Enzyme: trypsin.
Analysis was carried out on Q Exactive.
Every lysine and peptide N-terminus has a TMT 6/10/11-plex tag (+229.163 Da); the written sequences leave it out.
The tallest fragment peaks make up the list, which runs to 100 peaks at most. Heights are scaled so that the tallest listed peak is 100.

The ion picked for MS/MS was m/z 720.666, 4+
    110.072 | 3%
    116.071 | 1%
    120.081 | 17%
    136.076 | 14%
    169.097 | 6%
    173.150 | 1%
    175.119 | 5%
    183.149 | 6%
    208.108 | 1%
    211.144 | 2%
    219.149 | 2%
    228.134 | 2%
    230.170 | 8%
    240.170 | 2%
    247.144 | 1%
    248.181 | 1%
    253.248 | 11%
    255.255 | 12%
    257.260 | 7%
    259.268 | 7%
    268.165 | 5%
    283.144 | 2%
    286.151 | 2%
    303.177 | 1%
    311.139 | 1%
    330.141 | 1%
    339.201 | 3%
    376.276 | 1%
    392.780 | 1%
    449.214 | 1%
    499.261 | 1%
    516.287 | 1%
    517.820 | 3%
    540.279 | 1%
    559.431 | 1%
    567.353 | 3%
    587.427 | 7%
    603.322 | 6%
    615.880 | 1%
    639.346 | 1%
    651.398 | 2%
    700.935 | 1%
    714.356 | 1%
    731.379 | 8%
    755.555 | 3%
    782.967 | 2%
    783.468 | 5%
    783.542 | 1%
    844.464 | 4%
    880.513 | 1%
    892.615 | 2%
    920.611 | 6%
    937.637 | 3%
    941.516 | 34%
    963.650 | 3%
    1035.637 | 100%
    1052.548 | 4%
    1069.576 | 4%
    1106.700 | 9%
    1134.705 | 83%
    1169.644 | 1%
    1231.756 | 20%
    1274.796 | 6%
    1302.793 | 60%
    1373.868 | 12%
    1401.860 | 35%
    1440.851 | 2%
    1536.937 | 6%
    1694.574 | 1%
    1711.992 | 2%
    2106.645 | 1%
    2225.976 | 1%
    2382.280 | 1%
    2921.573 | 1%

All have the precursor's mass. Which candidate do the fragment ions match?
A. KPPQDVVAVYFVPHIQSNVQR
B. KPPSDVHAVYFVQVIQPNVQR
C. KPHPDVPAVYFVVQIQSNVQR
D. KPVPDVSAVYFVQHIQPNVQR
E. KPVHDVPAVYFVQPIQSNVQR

E
The number of matched b and y ions is 7 for A, 4 for B, 7 for C, 5 for D and 18 for E.

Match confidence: 99%
Fragment annotation:
175.119,y1 +R
303.177,y2 +Q
516.287,y4 +NV
603.322,y5 +S
731.379,y6 +Q
844.464,y7 +I
941.516,y8 +P
1069.576,y9 +Q
587.427,b1 +K
783.542,b3 +PV
920.611,b4 +H
1035.637,b5 +D
1134.705,b6 +V
1231.756,b7 +P
1302.793,b8 +A
1401.860,b9 +V
782.967,b10 2+ +Y
1711.992,b11 +F
286.151,y2-NH3
499.261,y4-NH3
714.356,y6-NH3
1052.548,y9-NH3
559.431,a1
755.555,a3
892.615,a4
1274.796,a8
1373.868,a9
169.097,internal-PA
183.149,internal-PI-CO
211.144,internal-PI
219.149,internal-FV-CO
228.134,internal-VQ
247.144,internal-FV
268.165,internal-VPA
283.144,internal-YF-CO
311.139,internal-YF
330.141,internal-QSN
339.201,internal-QPI
449.214,internal-PVHD
540.279,internal-PIQSN
639.346,internal-PIQSNV
110.072,imm. H
120.081,imm. F
136.076,imm. Y
230.170,intact tag